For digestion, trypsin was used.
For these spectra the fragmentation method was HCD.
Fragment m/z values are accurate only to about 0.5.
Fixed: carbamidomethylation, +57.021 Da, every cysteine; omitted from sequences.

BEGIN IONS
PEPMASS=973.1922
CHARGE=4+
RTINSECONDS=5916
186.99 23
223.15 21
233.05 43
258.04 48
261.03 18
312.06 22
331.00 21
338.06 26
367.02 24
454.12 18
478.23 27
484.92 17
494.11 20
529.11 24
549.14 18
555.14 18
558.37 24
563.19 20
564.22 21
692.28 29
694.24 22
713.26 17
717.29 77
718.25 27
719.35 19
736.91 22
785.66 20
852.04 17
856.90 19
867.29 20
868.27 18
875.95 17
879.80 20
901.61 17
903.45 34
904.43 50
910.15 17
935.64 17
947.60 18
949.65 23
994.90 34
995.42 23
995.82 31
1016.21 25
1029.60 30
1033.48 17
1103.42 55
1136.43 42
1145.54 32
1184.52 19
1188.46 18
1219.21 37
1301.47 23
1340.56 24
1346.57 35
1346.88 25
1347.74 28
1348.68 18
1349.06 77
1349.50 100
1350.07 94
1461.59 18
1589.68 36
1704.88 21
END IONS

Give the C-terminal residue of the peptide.
It is arginine (R).

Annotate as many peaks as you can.
338.06 [y2 +YR], 717.29 [y5 +YSE], 903.45 [y6 +W], 1016.21 [y7 +L], 1103.42 [y8 +S], 1346.57 [y10 +GW], 1461.59 [y11 +D], 1589.68 [y12 +K], 1704.88 [y13 +D], 994.90 [y15^2 +HF], 1145.54 [y17^2 +WD], 1219.21 [y18^2 +F], 1349.50 [y20^2 +PY], 494.11 [b4], 910.15 [b8], 1301.47 [b22^2], 233.05 [b2-H2O], 692.28 [b6-H2O], 223.15 [a2], 718.25 [y5 iso1]

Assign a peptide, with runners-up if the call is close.
1. YSNEDTLSVALPYFWDHFDKDGWSLWYSEYR - 0.99

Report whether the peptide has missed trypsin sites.
Uncut after K20; total 1.

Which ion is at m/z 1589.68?
mz=1589.68; ion=y12; description=the last 12 residues (KDGWSLWYSEYR), charge 1+

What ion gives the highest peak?
m/z 1349.50 represents y20^2, namely the last 20 residues (PYFWDHFDKDGWSLWYSEYR), charge 2+.